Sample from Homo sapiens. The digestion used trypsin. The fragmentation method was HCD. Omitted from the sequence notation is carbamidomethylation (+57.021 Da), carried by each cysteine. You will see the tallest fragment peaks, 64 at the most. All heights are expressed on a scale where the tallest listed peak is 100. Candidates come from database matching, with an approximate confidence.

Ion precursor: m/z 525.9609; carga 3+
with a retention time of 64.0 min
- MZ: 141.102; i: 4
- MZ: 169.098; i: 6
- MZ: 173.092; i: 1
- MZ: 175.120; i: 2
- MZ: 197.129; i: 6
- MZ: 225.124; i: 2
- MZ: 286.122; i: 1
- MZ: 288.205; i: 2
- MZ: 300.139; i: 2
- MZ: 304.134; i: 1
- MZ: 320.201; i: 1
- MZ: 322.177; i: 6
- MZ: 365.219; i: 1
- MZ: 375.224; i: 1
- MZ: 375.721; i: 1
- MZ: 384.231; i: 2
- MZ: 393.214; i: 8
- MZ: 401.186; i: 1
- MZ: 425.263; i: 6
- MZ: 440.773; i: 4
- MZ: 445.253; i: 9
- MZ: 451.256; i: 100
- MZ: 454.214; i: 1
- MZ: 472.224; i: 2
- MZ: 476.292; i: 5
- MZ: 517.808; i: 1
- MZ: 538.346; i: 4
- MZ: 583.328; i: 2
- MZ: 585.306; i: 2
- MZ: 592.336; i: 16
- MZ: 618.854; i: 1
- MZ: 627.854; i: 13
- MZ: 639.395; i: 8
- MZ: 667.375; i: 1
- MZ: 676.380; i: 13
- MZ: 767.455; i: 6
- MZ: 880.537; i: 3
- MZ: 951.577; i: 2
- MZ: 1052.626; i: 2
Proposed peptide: (pyro)-QLPAMTALQTLHLR [99%]
Modifications: cyclisation to pyroglutamate on the N-terminus; Calculated mass: 1574.8603 Da; Precursor error: +0.4 ppm; Matched intensity: 96%; Bond coverage: 12 of 13; Source protein: Protein flightless-1 homolog (FLII, Q13045); Taxon: Homo sapiens; Precursor neutral mass: 1574.861 Da; Order taken from the database: Q1-L2
Peak identities:
int. PA-CO	141.102
int. PA	169.098
int. TA	173.092
y(1)	175.120
a(2)	197.129
b(2)	225.124
int. AMT-H2O	286.122
y(2)	288.205
int. PAM	300.139
int. AMT	304.134
y(5)(2+)	320.201
b(3)	322.177
a(4)	365.219
y(6)-H2O(2+)	375.224
y(6)-NH3(2+)	375.721
y(6)(2+)	384.231
b(4)	393.214
int. PAMT	401.186
y(3)	425.263
y(7)(2+)	440.773
y(12)(3+)	451.256
int. PAMTA	472.224
y(8)(2+)	476.292
y(9)-H2O(2+)	517.808
y(4)	538.346
y(10)-H2O(2+)	583.328
int. PAMTAL	585.306
y(10)(2+)	592.336
y(11)-H2O(2+)	618.854
y(11)(2+)	627.854
y(5)	639.395
y(12)-H2O(2+)	667.375
y(12)(2+)	676.380
y(6)	767.455
y(7)	880.537
y(8)	951.577
y(9)	1052.626